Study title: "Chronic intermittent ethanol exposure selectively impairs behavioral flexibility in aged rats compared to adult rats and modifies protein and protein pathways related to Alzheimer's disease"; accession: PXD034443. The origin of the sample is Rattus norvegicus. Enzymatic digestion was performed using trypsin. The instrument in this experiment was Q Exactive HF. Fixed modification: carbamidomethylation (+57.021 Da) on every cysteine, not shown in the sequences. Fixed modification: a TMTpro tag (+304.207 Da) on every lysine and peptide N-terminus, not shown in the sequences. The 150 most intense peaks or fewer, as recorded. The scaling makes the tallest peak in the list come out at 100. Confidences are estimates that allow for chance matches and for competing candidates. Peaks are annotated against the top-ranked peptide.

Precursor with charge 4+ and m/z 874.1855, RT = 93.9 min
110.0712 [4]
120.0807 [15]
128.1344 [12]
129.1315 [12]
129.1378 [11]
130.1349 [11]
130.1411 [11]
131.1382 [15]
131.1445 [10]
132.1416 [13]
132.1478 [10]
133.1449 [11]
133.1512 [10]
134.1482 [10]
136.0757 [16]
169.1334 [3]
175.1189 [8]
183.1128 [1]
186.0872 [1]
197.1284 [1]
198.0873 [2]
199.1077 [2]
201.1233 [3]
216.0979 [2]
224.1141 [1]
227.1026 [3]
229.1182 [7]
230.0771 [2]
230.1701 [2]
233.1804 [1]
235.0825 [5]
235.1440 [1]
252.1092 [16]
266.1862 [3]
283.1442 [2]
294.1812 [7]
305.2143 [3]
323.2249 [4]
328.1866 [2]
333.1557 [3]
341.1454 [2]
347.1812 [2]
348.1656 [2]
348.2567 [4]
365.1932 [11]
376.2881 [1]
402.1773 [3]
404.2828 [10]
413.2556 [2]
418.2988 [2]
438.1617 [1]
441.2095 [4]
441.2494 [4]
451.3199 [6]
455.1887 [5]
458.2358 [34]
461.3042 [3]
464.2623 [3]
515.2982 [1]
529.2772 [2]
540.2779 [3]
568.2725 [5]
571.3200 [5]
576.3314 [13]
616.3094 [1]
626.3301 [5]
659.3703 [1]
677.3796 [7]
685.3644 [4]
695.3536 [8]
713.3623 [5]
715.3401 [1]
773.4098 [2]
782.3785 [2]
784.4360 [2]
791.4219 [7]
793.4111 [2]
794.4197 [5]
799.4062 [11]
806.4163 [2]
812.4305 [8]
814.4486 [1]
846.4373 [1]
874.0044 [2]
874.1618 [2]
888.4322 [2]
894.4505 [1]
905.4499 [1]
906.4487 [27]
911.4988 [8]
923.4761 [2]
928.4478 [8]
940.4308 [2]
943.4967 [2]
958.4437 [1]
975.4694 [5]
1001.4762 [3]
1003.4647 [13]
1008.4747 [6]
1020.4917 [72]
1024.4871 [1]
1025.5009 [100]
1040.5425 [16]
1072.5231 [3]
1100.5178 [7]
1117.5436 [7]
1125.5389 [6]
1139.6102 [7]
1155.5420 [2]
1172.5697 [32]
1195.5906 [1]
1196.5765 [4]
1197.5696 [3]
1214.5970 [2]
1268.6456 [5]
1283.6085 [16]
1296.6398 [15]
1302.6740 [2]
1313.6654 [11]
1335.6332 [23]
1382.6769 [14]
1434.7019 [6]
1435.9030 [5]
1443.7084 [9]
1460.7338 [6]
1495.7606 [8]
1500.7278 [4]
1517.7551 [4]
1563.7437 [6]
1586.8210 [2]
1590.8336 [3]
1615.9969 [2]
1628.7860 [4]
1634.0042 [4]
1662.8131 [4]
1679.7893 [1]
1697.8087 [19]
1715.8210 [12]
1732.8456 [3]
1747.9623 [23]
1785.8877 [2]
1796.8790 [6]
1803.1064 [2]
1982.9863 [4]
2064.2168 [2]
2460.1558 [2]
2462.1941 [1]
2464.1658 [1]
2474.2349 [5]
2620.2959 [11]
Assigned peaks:
120.0807,immonium F
128.1344,tag reporter
129.1315,tag reporter
129.1378,tag reporter
130.1349,tag reporter
130.1411,tag reporter
131.1382,tag reporter
131.1445,tag reporter
132.1416,tag reporter
132.1478,tag reporter
133.1449,tag reporter
133.1512,tag reporter
134.1482,tag reporter
136.0757,immonium Y
169.1334,int. PV-CO
175.1189,y1
186.0872,int. GQ
197.1284,int. PV
198.0873,int. TN-H2O
199.1077,int. PE-CO
201.1233,int. VE-CO
216.0979,int. TN
227.1026,int. PE
229.1182,int. VE
230.0771,int. ND
294.1812,int. PPV
305.2143,cleaved tag
328.1866,int. VVE
333.1557,int. FGQ
341.1454,int. PEN
376.2881,a1
404.2828,b1
441.2095,y4-NH3
441.2494,int. PPVF
455.1887,int. PENN
458.2358,y4
461.3042,b2
529.2772,int. PVFGQ
568.2725,int. PENNI
571.3200,y5
576.3314,b3
616.3094,int. PVFGQS
626.3301,int. PPVFGQ
659.3703,b4-H2O
677.3796,b4
685.3644,y6
773.4098,b5-H2O
782.3785,y13 2+
791.4219,b5
799.4062,y7
888.4322,b6-H2O
906.4487,b6
928.4478,y8
1003.4647,b7-NH3
1008.4747,y9-NH3
1020.4917,b7
1025.5009,y9
1100.5178,b8-NH3
1117.5436,b8
1155.5420,y10-NH3
1172.5697,y10
1196.5765,b9-H2O
1197.5696,b9-H2O isotope
1214.5970,b9
1296.6398,b10-NH3
1313.6654,b10
1335.6332,y11
1434.7019,y12
1443.7084,b11-NH3
1460.7338,b11
1500.7278,b12-NH3
1517.7551,b12
1563.7437,y13
1628.7860,b13-NH3
1662.8131,y14
1715.8210,b14-NH3
1732.8456,b14
2474.2349,y22
Top hit: VGDTNDNPPVFGQSVVEVYFPENNIPGER
Reliability: confident, 99%
Modifications: only the fixed ones
Chemical formula: C149[13C]7H234N38[15N]2O51
Calculated mass: 3492.7122 Da
Mass error: +0.2 ppm
Intensity explained: 70%
Protein match: Protocadherin 7 (Pcdh7, A0A8I6AB03)
Species: Rattus norvegicus
Residues the ladder does not order: Q13-S14, P26-E28